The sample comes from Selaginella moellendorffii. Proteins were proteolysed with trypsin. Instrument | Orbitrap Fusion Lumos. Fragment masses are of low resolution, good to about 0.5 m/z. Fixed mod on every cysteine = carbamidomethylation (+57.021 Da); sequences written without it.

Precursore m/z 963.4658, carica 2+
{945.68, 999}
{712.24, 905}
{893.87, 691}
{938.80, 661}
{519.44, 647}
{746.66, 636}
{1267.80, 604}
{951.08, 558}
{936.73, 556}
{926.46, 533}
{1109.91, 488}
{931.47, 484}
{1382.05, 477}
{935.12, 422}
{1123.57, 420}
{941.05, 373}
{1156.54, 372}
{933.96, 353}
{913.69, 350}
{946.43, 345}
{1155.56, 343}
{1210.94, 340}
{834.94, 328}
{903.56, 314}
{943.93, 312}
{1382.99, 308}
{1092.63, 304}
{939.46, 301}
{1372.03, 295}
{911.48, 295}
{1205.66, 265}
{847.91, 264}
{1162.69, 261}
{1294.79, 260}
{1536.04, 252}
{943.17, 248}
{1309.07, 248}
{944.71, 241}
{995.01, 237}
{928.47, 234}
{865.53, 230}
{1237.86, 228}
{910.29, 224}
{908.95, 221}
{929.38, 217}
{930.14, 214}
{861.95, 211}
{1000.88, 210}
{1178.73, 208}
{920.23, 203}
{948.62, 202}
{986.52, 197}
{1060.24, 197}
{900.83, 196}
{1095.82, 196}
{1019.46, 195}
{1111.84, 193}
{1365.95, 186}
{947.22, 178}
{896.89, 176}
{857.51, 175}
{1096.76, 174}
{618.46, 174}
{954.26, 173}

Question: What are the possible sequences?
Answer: GSISSLNGDTTFQVQDTR - very strong, 99%

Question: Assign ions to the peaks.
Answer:
893.87 → y(7)
519.44 → y(4)
746.66 → y(6)
1267.80 → y(11)
1382.05 → y(12)
935.12 → y(17)^2+
1210.94 → y(10)
1382.99 → y(12) isotope
1162.69 → b(12)-18
1536.04 → b(15)
1309.07 → b(13)
1095.82 → y(9)
618.46 → y(5)